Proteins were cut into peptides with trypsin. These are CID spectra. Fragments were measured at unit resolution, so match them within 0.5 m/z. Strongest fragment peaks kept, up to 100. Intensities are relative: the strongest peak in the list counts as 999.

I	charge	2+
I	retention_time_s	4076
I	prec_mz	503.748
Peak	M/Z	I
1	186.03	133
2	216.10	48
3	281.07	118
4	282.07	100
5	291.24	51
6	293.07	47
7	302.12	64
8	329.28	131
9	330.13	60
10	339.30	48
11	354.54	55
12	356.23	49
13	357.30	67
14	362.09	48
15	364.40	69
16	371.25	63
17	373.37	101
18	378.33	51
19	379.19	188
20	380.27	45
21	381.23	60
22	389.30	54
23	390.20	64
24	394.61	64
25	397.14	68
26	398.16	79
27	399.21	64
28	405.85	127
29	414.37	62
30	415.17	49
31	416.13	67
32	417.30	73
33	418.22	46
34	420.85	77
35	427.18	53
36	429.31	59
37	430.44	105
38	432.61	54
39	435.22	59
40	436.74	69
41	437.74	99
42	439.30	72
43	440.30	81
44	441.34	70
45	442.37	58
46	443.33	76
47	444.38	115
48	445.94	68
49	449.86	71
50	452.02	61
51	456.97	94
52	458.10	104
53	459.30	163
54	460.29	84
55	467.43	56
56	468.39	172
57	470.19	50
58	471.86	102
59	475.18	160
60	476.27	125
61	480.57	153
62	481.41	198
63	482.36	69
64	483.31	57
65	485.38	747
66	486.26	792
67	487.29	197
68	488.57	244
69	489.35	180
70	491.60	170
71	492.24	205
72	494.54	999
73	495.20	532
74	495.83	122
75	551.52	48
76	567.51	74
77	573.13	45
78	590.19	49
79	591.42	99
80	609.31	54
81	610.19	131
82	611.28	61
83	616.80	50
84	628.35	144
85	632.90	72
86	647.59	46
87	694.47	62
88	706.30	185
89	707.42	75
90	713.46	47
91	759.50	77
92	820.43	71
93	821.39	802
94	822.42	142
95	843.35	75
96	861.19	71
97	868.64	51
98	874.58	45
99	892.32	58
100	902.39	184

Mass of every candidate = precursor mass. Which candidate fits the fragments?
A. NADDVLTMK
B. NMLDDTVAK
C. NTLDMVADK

A
The matched b and y ions number 9 for A, 3 for B and 7 for C.

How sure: high, 99%
Identified fragments: 379.19 (y3), 492.24 (y4), 591.42 (y5), 706.30 (y6), 821.39 (y7), 186.03 (b2), 416.13 (b4), 628.35 (b6), 398.16 (b4-H2O), 610.19 (b6-H2O), 843.35 (b8-NH3), 494.54 (prec-H2O^2), 380.27 (y3 M+1), 707.42 (y6 M+1), 822.42 (y7 M+1)